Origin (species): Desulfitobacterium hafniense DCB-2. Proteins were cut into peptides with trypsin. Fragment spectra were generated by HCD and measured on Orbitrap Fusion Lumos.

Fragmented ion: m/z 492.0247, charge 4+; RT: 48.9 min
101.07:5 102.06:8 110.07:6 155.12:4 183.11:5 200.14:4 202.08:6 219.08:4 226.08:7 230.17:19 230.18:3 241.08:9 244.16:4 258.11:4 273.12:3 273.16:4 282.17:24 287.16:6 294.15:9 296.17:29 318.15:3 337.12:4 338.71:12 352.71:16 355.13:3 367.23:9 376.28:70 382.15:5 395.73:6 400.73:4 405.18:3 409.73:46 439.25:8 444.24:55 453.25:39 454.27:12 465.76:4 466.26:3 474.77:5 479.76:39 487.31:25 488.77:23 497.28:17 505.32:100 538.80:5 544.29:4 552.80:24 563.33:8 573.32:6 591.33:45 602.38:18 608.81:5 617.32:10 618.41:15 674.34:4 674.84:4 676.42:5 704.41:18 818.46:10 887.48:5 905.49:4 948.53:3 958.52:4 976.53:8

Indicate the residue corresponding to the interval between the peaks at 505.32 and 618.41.
The gap amounts to 113.09; the matching residue is leucine or isoleucine (L/I) at residue mass 113.08.

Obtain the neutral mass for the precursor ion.
1964.070 Da. Working: subtract the proton mass 1.00728 from the m/z, then multiply by 4.

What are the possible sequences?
{"(tmt)-HSHINSAQENIEK(tmt)": "very high"}

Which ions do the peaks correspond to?
101.07 [imm Q] | 102.06 [imm E] | 110.07 [imm H] | 202.08 [internal-NS] | 230.17 [intact tag] | 244.16 [y2-H2O++] | 258.11 [internal-QE] | 273.12 [internal-NSA] | 287.16 [b3-H2O++] | 296.17 [b3++] | 352.71 [b4++] | 367.23 [b1] | 376.28 [y1] | 400.73 [b5-H2O++] | 409.73 [b5++] | 444.24 [b6-H2O++] | 453.25 [b6++] | 454.27 [b2] | 479.76 [b7-H2O++] | 487.31 [y2-H2O] | 488.77 [b7++] | 505.32 [y2] | 544.29 [b8-NH3++] | 552.80 [b8++] | 563.33 [a3] | 573.32 [b3-H2O] | 591.33 [b3] | 608.81 [b9-NH3++] | 617.32 [b9++] | 618.41 [y3] | 674.34 [b10++] | 674.84 [b10++ isotope] | 676.42 [a4] | 704.41 [b4] | 818.46 [b5] | 887.48 [b6-H2O] | 905.49 [b6] | 948.53 [a7] | 958.52 [b7-H2O] | 976.53 [b7]

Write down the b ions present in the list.
b1, b2, b3, b4, b5, b6, b7, b8, b9 and b10.

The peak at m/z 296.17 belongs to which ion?
The peak at m/z 296.17 belongs to b3++, i.e. the first 3 residues (HSH), charge 2+.